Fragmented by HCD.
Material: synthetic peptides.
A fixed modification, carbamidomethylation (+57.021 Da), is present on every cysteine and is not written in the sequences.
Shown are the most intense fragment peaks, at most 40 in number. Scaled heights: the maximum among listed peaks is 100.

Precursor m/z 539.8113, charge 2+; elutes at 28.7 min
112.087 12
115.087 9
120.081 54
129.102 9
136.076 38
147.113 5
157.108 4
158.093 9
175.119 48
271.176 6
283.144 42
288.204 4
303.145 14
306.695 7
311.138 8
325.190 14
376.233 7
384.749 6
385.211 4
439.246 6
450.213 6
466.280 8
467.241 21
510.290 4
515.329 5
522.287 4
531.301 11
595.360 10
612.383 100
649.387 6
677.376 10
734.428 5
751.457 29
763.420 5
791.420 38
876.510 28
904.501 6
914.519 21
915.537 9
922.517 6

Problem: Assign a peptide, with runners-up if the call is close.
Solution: FYRPLNIR
How sure: confident
Other contenders: none

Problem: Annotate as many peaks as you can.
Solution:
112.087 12 imm. R-NH3
115.087 9 n/a
120.081 54 imm. F
129.102 9 n/a
136.076 38 imm. Y
147.113 5 n/a
157.108 4 y_1-H2O
158.093 9 y_1-NH3
175.119 48 y_1
271.176 6 y_2-NH3
283.144 42 a_2
288.204 4 y_2
303.145 14 n/a
306.695 7 y_5²⁺
311.138 8 b_2
325.190 14 internal PLN
376.233 7 y_6-NH3²⁺
384.749 6 y_6²⁺
385.211 4 n/a
439.246 6 a_3
450.213 6 b_3-NH3
466.280 8 y_7²⁺
467.241 21 b_3
510.290 4 n/a
515.329 5 y_4
522.287 4 n/a
531.301 11 parent-NH3²⁺
595.360 10 y_5-NH3
612.383 100 y_5
649.387 6 n/a
677.376 10 b_5
734.428 5 n/a
751.457 29 y_6-NH3
763.420 5 a_6
791.420 38 b_6
876.510 28 a_7
904.501 6 b_7
914.519 21 y_7-NH3
915.537 9 n/a
922.517 6 n/a

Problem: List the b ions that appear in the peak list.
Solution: b2, b3, b5, b6 and b7.